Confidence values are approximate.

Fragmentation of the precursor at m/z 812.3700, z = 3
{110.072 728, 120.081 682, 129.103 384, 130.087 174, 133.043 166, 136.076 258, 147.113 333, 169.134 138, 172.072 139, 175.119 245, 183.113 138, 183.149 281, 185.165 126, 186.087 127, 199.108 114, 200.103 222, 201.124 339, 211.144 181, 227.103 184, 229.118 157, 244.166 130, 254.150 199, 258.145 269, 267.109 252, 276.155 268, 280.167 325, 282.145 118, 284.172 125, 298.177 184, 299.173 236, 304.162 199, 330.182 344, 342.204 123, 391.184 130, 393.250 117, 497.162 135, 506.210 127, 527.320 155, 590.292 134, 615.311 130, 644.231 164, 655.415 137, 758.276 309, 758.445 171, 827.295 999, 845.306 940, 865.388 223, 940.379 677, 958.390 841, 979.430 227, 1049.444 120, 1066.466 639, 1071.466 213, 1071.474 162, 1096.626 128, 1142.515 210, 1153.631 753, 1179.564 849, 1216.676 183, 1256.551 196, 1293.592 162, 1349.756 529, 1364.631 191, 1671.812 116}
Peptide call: HEDDFNSLLANLSNGSSKDDEK
Confidence: very high, 99%
Mass error: -0.1 ppm | Explained intensity: 59% | Order taken from the database: H1-E2, G15-K18
Peak identities: 110.072 is Imm-H, 120.081 is Imm-F, 129.103 is y1-H2O+, 130.087 is y1-NH3+, 147.113 is y1+, 172.072 is int. NG, 183.113 is int. SL-H2O, 186.087 is int. AN, 201.124 is int. SL, 258.145 is y2-H2O+, 267.109 is b2+, 276.155 is y2+, 299.173 is int. LAN, 391.184 is y3+, 497.162 is b4+, 506.210 is y4+, 644.231 is b5+, 758.276 is b6+, 827.295 is b7-H2O+, 845.306 is b7+, 865.388 is y8+, 940.379 is b8-H2O+, 958.390 is b8+, 979.430 is y9+, 1049.444 is y10-NH3+, 1066.466 is y10+, 1071.474 is b9+, 1142.515 is b10+, 1256.551 is b11+, 1293.592 is y12+, 1364.631 is y13+

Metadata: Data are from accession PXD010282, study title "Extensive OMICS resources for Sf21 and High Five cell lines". Species listed for the study: Spodoptera frugiperda and Trichoplusia ni. The sample: strain: Sf21; material: cells; extract: tryptic peptides, high pH reversed-phase prefractionated; method: MaxQuant Andromeda peak list, HCD FTMS. Proteolytic enzyme: trypsin. Fragment m/z values are singly charged equivalents where a charge could be assigned, and as recorded otherwise.